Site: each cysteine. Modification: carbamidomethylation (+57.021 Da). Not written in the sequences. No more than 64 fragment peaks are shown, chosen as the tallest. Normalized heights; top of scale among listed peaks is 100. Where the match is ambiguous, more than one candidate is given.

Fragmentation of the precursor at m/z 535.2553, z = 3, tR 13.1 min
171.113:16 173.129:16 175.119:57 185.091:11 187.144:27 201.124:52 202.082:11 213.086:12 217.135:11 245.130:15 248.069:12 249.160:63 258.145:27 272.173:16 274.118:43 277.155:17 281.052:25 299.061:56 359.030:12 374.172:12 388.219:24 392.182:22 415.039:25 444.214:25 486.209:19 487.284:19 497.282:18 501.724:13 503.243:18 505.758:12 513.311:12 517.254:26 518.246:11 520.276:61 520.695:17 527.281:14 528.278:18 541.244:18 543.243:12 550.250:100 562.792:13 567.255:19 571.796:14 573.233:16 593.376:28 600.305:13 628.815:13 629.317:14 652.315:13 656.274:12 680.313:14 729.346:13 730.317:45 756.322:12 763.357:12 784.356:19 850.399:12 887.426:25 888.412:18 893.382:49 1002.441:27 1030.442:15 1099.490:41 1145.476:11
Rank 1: YLDIPDGTECHRK
Confidence in the match: 99%
Molecular formula: C68H106N20O23S
Calculated monoisotopic mass: 1602.7460 Da
Precursor error: -1.2 ppm
Explained intensity: 25%
Backbone bonds with an ion: 7 of 12
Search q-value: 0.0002
Neutral mass: 1602.744 Da
Assigned peaks:
249.160,a2
277.155,b2
374.172,b3-H2O
392.182,b3
444.214,y7 2+
501.724,y8 2+
541.244,y9-H2O 2+
550.250,y9 2+
600.305,y4
729.346,y5
1002.441,y8
1099.490,y9
Likely interfering peptide: SCTIDHYYYNDR/3 at m/z 536.23, with y1 175.119, b2 248.069, y4 567.255, y5 730.317, y6 893.382, y7 1030.442

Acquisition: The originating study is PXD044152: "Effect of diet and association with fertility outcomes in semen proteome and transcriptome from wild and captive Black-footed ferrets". Organism(s): Mustela nigripes. Experimental condition: material: semen (pooled by diet group); method: C18 nanoLC 60 min, Orbitrap Exploris 480, data-dependent acquisition. Proteolysis was carried out with trypsin.